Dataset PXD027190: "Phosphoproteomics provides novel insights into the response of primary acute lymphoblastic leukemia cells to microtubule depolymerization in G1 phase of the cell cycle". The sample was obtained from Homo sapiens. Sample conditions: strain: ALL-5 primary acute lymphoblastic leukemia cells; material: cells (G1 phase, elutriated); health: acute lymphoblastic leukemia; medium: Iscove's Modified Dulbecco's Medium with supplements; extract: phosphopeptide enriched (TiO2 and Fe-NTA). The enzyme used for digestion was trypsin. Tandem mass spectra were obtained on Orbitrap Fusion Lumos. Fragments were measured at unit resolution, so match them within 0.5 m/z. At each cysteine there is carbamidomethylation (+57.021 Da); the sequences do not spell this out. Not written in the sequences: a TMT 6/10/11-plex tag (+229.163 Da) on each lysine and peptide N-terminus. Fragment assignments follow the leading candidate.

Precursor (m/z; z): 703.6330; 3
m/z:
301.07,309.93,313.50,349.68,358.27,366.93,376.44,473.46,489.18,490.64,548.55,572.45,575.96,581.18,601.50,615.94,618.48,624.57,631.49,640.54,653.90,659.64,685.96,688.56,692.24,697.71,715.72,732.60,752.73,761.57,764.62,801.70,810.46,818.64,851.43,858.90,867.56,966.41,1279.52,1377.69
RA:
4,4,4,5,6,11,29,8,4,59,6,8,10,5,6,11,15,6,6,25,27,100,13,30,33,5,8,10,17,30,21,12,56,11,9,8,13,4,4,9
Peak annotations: 376.44 y(1) +K | 490.64 y(2) +N | 618.48 y(3) +Q | 309.93 y(3) 2+ | 732.60 y(4) +N | 366.93 y(4) 2+ | 489.18 y(6) 2+ +DE | 572.45 y(7) 2+ +S[Phospho] | 548.55 b(3) +CAS | 764.62 b(5) +SE | 851.43 b(6) +S | 966.41 b(7) +D | 1377.69 b(10) +S[Phospho]DE | 810.46 b(12) 2+ +NQ | 867.56 b(13) 2+ +N | 473.46 y(2)-NH3 | 601.50 y(3)-NH3 | 581.18 y(8)-H3PO4 2+ | 624.57 y(9)-H3PO4 2+ | 575.96 b(9)-H3PO4 2+ | 615.94 b(9)-H2O 2+ | 1279.52 b(10)-H3PO4 | 640.54 b(10)-H3PO4 2+ | 761.57 b(12)-H3PO4 2+ | 801.70 b(12)-H2O 2+ | 818.64 b(13)-H3PO4 2+
Candidates, best first: {"CASSESDS[Phospho]DENQNK": "secure"}
Modified residues: phosphorylation on S8
Chemical formula: C73[13C]8H132N21[15N]2O38PS
Calculated monoisotopic mass: 2107.8771 Da
Error: +0.0 ppm
Cleavages seen: 9 of 13
From protein: RNA polymerase-associated protein CTR9 homolog (CTR9, Q6PD62)
Protein positions: 1052-1065
Neutral mass: 2107.877 Da
Order taken from the database: C1-S3, S4-E5, D9-E10